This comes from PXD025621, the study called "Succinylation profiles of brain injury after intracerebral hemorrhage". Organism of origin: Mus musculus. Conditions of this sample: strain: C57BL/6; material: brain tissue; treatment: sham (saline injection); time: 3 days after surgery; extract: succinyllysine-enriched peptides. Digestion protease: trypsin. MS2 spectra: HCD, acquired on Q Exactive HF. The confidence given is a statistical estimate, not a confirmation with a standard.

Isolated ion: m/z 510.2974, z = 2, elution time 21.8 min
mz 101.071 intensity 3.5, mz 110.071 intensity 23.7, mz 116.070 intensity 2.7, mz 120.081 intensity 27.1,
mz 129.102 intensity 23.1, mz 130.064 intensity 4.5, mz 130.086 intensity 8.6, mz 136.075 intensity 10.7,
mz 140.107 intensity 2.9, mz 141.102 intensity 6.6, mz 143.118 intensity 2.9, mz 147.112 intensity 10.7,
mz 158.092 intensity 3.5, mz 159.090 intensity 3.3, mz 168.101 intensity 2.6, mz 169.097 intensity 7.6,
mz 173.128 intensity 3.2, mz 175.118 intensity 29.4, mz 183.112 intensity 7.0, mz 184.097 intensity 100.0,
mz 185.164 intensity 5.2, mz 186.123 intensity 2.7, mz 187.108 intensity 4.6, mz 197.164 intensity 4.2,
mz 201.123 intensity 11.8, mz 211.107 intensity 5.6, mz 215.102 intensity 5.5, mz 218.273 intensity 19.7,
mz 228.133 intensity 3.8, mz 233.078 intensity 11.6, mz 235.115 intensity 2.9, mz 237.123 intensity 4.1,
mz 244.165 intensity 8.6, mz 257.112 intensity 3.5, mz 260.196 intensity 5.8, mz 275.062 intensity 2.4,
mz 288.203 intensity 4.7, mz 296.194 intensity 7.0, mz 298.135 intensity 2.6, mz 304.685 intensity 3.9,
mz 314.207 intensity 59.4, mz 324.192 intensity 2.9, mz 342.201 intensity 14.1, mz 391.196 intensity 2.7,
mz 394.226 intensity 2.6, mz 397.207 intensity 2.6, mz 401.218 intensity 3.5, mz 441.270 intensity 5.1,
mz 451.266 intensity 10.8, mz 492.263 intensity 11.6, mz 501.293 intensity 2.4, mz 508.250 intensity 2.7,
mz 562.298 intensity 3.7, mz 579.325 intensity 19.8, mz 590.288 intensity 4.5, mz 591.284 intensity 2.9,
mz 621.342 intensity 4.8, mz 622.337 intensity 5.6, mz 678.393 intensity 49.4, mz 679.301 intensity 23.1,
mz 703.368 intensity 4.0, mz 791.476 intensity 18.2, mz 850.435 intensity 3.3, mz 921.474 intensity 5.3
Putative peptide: K(succ)LVQYLR, fairly confident, 90%
Calculated mass: 1018.5811 Da
Error: -0.9 ppm
Bonds covered: 6 of 6
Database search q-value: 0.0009
Protein match: Spectrin alpha chain, non-erythrocytic 1 (Sptan1, P16546)
Neutral mass: 1018.580 Da
Termini: one end was not made by the enzyme
Residues the ladder does not order: none
Ion assignments: a2 = 314.207, y5 = 678.393, y1 = 175.118, y4 = 579.325, y6 = 791.476, b2 = 342.201, a1 = 201.123, y3 = 451.266, immonium Y = 136.075, b3 = 441.270, y2 = 288.203, y4-NH3 = 562.298, y1-NH3 = 158.092, immonium Q = 101.071, b2-H2O = 324.192, internal-VQY = 391.196, parent-H2O^2 = 501.293